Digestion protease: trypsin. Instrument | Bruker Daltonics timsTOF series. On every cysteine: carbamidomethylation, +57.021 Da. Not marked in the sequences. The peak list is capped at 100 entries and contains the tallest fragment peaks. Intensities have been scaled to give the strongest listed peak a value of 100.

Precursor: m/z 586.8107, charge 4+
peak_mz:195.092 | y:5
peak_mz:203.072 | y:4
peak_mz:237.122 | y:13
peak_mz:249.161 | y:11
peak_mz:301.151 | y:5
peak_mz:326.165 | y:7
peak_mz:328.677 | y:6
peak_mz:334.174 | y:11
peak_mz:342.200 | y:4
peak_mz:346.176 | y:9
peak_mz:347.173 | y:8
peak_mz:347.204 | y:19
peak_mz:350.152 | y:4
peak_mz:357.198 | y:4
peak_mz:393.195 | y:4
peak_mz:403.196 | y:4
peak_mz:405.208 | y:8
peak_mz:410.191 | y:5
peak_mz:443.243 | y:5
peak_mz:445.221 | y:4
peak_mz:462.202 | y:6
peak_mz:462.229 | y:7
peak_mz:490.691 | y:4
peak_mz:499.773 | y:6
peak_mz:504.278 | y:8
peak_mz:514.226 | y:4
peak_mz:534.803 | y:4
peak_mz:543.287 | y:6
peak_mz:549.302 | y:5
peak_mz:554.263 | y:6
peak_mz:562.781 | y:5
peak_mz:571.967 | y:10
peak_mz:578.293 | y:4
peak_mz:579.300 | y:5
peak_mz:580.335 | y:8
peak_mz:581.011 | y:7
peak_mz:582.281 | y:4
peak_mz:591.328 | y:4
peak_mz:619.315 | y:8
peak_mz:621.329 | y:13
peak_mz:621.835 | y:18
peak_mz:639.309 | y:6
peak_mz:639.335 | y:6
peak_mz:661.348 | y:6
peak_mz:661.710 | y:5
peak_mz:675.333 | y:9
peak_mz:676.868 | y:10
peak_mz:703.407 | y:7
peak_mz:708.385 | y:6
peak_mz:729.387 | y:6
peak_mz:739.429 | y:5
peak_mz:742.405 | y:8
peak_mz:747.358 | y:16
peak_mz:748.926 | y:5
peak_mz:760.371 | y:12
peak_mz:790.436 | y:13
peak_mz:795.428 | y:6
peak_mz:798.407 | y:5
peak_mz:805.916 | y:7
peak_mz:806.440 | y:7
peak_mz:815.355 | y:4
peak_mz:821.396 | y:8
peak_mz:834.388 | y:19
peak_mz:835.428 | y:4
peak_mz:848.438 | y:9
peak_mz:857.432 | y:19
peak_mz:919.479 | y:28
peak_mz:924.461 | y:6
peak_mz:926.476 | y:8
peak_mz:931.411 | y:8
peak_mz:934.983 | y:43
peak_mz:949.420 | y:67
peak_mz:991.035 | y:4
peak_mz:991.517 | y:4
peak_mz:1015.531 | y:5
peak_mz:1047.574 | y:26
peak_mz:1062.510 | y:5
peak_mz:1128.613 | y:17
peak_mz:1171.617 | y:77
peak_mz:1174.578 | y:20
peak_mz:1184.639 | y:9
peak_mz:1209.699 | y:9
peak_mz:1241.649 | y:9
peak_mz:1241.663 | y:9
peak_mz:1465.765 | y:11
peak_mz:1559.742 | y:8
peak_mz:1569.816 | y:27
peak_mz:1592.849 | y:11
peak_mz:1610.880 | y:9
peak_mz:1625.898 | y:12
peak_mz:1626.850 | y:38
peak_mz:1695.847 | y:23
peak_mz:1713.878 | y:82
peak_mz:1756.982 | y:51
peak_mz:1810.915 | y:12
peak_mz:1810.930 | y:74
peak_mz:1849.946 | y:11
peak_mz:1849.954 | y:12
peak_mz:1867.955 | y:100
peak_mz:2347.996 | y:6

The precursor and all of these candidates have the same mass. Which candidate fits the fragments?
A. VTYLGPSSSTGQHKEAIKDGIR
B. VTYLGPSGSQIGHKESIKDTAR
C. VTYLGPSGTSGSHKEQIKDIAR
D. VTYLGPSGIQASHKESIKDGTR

VTYLGPSGSQIGHKESIKDTAR, listed as B.

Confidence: 0.99
Assignments: 334.174 (YLG internal); 346.176 (b3-H2O); 347.204 (y3); 462.229 (y4); 571.967 (y16+++); 621.329 (y11++); 621.835 (y11++ isotope); 703.407 (y6); 790.436 (y7); 848.438 (y16-H2O++); 857.432 (y16++); 919.479 (y8); 991.035 (y19++); 1047.574 (y9); 1184.639 (y10); 1241.663 (y11); 1465.765 (y13-NH3); 1569.816 (y14); 1626.850 (y15); 1695.847 (y16-H2O); 1713.878 (y16); 1810.930 (y17); 1849.954 (y18-H2O); 1867.955 (y18)